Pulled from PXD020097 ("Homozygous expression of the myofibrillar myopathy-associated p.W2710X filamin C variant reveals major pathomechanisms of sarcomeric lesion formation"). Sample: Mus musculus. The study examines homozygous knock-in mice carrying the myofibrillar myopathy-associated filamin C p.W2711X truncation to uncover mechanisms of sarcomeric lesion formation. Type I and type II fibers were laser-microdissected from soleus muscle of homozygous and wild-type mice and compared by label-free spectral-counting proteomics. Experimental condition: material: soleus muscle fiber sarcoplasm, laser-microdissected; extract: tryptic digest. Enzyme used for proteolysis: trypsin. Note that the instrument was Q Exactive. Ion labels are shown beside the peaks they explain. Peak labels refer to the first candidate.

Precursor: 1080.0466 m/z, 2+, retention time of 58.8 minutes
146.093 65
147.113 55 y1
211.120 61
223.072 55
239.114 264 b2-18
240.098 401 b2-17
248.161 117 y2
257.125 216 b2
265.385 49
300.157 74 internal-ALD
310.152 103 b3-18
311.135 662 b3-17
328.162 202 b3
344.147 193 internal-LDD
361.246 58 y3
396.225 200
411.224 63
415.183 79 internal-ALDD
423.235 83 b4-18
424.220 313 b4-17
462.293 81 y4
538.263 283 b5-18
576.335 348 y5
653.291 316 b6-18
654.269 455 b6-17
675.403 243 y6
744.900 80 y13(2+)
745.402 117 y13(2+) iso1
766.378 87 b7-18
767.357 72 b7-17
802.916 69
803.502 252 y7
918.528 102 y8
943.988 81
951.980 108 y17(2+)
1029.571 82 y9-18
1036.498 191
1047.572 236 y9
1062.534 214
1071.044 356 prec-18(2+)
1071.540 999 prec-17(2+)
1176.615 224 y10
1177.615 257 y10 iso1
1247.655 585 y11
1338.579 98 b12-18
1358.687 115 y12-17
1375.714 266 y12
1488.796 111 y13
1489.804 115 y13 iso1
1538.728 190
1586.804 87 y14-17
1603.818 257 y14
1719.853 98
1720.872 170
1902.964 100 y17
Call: QQALDDLQAEEDKVNTLTK
Chance of being right: 0.99
Modified residues: none
Formula: C90H151N25O36
Precursor mass error: +1.5 ppm
Explained intensity: 86%
Backbone bonds with an ion: 16 of 18
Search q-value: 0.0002
Residues whose order the peaks leave open: L4-D5